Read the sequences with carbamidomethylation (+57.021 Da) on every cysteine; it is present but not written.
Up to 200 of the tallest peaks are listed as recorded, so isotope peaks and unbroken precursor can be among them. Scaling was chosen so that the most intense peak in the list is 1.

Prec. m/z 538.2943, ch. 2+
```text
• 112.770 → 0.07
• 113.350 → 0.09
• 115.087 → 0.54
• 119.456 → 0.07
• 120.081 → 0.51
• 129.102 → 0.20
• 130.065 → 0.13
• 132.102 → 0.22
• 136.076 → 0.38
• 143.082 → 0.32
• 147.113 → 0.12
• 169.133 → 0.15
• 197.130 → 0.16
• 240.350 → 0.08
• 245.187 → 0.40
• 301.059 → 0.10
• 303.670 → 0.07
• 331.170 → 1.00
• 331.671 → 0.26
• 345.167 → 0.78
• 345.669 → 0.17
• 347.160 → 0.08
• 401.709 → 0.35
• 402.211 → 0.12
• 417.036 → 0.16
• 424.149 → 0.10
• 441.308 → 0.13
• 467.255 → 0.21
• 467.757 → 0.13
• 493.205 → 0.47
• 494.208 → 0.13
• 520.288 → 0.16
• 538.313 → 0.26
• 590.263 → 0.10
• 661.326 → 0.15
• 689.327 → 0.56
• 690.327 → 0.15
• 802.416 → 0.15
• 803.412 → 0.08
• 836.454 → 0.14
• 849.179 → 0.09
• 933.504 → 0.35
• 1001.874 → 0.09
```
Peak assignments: 115.087 = a2+, 132.102 = y1+, 143.082 = b2+, 245.187 = y2+, 441.308 = y4+, 467.255 = y8++, 467.757 = y8++ isotope, 493.205 = internal-PEEH, 494.208 = internal-PEEH isotope, 689.327 = internal-PEEHPV, 690.327 = internal-PEEHPV isotope, 836.454 = y7+, 933.504 = y8+
Best hit: AAPEEHPVLL
Reliability: 99%
Modified residues: none
Precursor error: +2.9 ppm
Cleavages seen: 5 of 9
Measured neutral mass: 1074.574 Da
Stretches of unproven order: E4-H6, P7-V8

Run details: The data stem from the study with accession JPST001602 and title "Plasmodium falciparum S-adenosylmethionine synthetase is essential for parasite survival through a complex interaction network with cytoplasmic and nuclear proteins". The sample: organism: Plasmodium falciparum; strain: NF54; extract: streptavidin pull-down of biotinylated proteins; method: nanoLC-MS/MS Orbitrap Exploris 480 DDA positive mode. Proteolysis was carried out with trypsin. Fragmentation method: HCD.